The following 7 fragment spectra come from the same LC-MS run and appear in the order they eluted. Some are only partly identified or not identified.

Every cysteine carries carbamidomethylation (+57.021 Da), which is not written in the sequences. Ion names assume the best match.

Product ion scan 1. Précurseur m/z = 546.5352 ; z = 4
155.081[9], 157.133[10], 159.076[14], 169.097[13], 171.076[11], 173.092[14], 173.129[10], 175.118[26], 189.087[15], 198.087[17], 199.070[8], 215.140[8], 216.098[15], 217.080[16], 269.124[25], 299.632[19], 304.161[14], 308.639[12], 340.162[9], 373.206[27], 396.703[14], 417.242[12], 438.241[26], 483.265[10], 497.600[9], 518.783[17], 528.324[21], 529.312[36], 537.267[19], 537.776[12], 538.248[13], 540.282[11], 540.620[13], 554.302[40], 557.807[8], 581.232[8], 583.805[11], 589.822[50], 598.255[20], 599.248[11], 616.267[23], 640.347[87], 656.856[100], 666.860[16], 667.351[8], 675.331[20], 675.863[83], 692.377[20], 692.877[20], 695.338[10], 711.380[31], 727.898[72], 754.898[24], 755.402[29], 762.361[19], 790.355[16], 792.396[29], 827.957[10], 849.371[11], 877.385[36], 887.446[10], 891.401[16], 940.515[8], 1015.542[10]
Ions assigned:
y_3 +PEK	373.206
y_7	887.446
y_8 +K	1015.542
y_9(2+) +V	557.807
y_11(2+) +PT	656.856
y_11(3+)	438.241
y_12(2+) +A	692.377
y_13(2+) +A	727.898
y_15(2+) +SI	827.957
b_2 +TG	159.076
b_6	616.267
b_6-H2O	598.255
y_12(2+)+i	692.877
Putative IDs:
1) TGNQQSIAAPTVKEEKQPEK (0.99)

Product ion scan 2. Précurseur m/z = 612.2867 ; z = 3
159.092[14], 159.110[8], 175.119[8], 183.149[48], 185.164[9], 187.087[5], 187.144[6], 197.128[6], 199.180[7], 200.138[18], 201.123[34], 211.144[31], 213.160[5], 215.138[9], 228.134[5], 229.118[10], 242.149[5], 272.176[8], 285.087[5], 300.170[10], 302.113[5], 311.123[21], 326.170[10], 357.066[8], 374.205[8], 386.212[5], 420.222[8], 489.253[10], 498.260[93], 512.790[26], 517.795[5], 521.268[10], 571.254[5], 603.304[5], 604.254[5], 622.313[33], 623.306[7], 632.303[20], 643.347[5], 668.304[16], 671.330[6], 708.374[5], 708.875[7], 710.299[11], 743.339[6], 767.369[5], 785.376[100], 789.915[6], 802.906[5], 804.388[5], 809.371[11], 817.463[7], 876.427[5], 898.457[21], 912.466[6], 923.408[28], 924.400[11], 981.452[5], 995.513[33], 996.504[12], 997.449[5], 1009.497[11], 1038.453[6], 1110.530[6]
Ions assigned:
y_4	571.254
y_5 +P	668.304
y_12(2+)	804.388
b_2 +NI	228.134
a_2	200.138
Putative IDs:
1) NIYKEIENYPTCYK (0.25)

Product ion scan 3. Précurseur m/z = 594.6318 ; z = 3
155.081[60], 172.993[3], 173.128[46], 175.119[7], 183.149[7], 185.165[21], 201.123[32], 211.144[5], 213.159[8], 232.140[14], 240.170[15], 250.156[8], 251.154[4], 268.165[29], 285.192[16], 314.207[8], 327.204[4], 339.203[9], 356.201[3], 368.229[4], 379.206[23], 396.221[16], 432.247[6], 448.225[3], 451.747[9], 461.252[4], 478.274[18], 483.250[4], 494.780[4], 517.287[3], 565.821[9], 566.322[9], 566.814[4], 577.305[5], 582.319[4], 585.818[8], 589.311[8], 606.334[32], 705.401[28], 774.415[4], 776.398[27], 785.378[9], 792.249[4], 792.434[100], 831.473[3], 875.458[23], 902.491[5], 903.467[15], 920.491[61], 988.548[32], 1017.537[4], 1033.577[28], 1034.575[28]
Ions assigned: no ion series assigned
Putative IDs: no confident match
Part of the spectrum fits: GPLQSVQVFGR, charge 2, m/z 594.33; its peaks: b_2 155.081, y_1 175.119, y_2 232.140, b_3 268.165, y_3 379.206, b_4 396.221, y_4 478.274, y_5 606.334, y_6 705.401, y_7 792.434, y_8 920.491, y_9 1033.577

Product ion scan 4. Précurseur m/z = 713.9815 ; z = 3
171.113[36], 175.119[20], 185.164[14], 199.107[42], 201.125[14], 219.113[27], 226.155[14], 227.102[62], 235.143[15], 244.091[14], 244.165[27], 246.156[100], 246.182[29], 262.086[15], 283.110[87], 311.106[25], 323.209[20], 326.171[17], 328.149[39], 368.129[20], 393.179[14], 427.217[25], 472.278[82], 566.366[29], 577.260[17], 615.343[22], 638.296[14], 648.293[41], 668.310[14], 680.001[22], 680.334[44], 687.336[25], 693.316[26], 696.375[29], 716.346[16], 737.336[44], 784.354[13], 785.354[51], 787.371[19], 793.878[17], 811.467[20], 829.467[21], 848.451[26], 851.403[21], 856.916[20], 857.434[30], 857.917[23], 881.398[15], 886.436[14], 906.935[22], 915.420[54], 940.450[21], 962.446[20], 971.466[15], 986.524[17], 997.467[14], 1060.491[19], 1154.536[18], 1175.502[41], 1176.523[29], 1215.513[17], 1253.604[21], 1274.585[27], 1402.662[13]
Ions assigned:
y_1 +R	175.119
y_2 +A	246.156
y_5 +SED	577.260
y_6 +A	648.293
y_7 +H	785.354
y_7(2+)	393.179
y_9 +FQ	1060.491
y_10 +D	1175.502
y_11 +V	1274.585
y_12 +Q	1402.662
y_13(2+) +A	737.336
y_14(2+) +L	793.878
y_15(2+) +D	851.403
y_17(2+) +GA	915.420
b_2 +M[Oxidation]Y	311.106
b_3 +G	368.129
y_12-NH3(2+)	693.316
b_16-H2O(2+)	881.398
a_2	283.110
internal GAD	244.091
Putative IDs:
1) M[Oxidation]YGADLAQVDFQHASEDAR (0.99)

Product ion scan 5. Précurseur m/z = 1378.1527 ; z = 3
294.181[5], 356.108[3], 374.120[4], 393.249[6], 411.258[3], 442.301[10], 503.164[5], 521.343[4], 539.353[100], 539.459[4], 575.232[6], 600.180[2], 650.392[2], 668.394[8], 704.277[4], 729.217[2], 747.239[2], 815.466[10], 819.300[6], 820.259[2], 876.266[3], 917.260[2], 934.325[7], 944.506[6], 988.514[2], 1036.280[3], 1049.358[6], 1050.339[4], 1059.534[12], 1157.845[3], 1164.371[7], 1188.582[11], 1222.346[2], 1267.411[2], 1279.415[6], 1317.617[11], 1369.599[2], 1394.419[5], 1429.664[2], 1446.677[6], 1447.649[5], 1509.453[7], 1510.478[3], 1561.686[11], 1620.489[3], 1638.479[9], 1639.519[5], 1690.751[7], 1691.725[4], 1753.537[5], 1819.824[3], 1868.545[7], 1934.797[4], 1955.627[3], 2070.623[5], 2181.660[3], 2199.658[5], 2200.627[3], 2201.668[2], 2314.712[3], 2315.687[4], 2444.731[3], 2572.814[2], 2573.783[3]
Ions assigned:
y_4	442.301
y_5 +P	539.353
y_6 +E	668.394
y_7 +F	815.466
y_8 +E	944.506
y_9 +D	1059.534
y_10 +E	1188.582
y_11 +E	1317.617
y_13 +DE	1561.686
y_6-H2O	650.392
internal PPV	294.181
internal EDE-H2O	356.108
internal EDE	374.120
internal PPVV	393.249
internal DEEE	503.164
Putative IDs:
1) KENSDEDEDDDDDEDDSDEDEDDEEEDEFEPPVVK (0.90)

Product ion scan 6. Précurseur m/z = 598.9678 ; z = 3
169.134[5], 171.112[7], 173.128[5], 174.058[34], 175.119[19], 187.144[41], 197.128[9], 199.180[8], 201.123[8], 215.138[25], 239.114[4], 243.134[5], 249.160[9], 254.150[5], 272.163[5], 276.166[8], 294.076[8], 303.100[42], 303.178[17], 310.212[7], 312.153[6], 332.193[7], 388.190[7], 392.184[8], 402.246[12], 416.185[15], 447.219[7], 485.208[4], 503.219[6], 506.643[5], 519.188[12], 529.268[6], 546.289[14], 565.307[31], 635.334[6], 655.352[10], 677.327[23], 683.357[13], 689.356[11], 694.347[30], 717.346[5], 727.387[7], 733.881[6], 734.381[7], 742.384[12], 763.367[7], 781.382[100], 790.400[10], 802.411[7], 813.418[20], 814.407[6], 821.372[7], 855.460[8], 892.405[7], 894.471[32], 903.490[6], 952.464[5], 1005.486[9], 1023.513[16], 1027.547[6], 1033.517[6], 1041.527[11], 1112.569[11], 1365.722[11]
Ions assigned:
y_3 +NAK	332.193
y_4 +D	447.219
y_5 +V	546.289
y_6 +M	677.327
y_8 +LI	903.490
b_8	821.372
b_9 +A	892.405
b_10 +L	1005.486
y_2-NH3	201.123
y_5-NH3	529.268
Putative IDs:
1) IAEGFSDTALIMVDNAK (0.90)
Further peaks fit a co-eluting peptide: LTLYDIAHTPGVAADLSHIETR, charge 4, m/z 599.06; its peaks: y_1 175.119, b_2 215.138, y_2 276.166, y_5 655.352, y_6 742.384, y_9 1041.527, y_10 1112.569

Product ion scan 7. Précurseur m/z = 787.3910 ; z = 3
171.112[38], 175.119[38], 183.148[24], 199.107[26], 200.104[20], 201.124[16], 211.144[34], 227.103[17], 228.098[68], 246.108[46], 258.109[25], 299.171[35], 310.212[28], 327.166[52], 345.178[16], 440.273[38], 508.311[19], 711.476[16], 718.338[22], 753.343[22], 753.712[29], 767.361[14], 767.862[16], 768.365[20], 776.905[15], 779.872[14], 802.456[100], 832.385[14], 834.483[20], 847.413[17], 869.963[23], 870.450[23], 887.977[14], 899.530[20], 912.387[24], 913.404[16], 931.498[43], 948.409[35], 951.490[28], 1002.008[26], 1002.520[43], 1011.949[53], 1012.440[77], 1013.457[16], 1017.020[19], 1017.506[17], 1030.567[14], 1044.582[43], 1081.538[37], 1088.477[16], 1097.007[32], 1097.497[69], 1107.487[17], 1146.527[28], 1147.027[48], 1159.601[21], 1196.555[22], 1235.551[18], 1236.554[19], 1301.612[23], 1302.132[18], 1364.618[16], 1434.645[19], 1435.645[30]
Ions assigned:
y_1 +R	175.119
y_7	802.456
y_8 +E	931.498
y_9 +I	1044.582
y_15(2+)	887.977
y_17(2+) +EE	1017.020
y_18(2+) +E	1081.538
y_19(3+) +P	753.712
b_2 +TP	199.107
b_13(2+)	779.872
a_2	171.112
Putative IDs:
1) TPEEESIDWTKIEPGVNFLR (0.90)
Further peaks fit a co-eluting peptide: SGTVPTPLVVGLGAACEVAQQEMEYDHKR, charge 4, m/z 786.38; its peaks: b_3 246.108, b_4 345.178, y_3 440.273, y_8 1107.487, y_9 1235.551, y_11 1434.645

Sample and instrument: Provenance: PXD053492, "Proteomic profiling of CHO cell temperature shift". Sampled organism(s): Cricetulus griseus. Recorded for this sample: strain: CHO-K1 (monoclonal antibody producing); material: cells; medium: SFM-II; treatment: temperature shift to 31 °C. Proteins were digested with trypsin. MS2 spectra: HCD, acquired on Orbitrap Eclipse.